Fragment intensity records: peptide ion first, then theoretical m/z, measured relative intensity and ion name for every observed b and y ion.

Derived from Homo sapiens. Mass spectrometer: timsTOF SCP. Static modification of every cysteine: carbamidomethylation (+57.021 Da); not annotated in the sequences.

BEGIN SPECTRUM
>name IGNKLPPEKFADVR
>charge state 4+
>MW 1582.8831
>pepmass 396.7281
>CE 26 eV
#m/z, rel_int, assignment
274.187, 0.95, y2
312.197, 0.58, b6 2+
368.211, 0.66, y6 2+
389.214, 0.49, y3
413.251, 1.00, b4
460.251, 0.53, y4
481.259, 0.70, y8 2+
526.335, 0.31, b5
529.785, 0.76, y9 2+
607.320, 0.56, y5
707.396, 0.41, y12 2+
735.415, 0.47, y6
864.457, 0.48, y7
961.510, 0.37, y8
END SPECTRUM

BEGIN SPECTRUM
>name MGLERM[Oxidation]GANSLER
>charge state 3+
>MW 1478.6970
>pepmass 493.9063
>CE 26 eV
#m/z, rel_int, assignment
302.153, 0.61, b3
304.162, 0.42, y2
367.670, 0.59, b6 2+
417.246, 0.56, y3
431.196, 0.72, b4
504.278, 0.76, y4
525.261, 0.85, y9 2+
589.783, 0.56, y10 2+
618.321, 0.80, y5
646.325, 1.00, y11 2+
674.836, 0.63, y12 2+
689.358, 0.49, y6
END SPECTRUM

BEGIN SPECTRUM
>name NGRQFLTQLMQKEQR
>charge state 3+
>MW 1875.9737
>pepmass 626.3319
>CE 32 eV
#m/z, rel_int, assignment
303.178, 1.00, y2
328.173, 0.33, b3
344.690, 0.40, y5 2+
358.696, 0.78, b6 2+
409.219, 0.94, b7 2+
410.211, 0.67, y6 2+
432.220, 0.67, y3
456.231, 0.41, b4
466.753, 0.45, y7 2+
473.249, 0.45, b8 2+
529.791, 0.50, b9 2+
530.782, 0.30, y8 2+
560.315, 0.72, y4
581.306, 0.51, y9 2+
603.300, 0.83, b5
637.848, 0.58, y10 2+
688.374, 0.75, y5
716.384, 0.30, b6
775.411, 0.41, y12 2+
787.909, 0.29, b13 2+
817.432, 0.37, b7
819.414, 0.27, y6
853.462, 0.32, y13 2+
932.498, 0.75, y7
945.490, 0.13, b8
1058.574, 0.26, b9
1060.557, 0.26, y8
1161.604, 0.16, y9
END SPECTRUM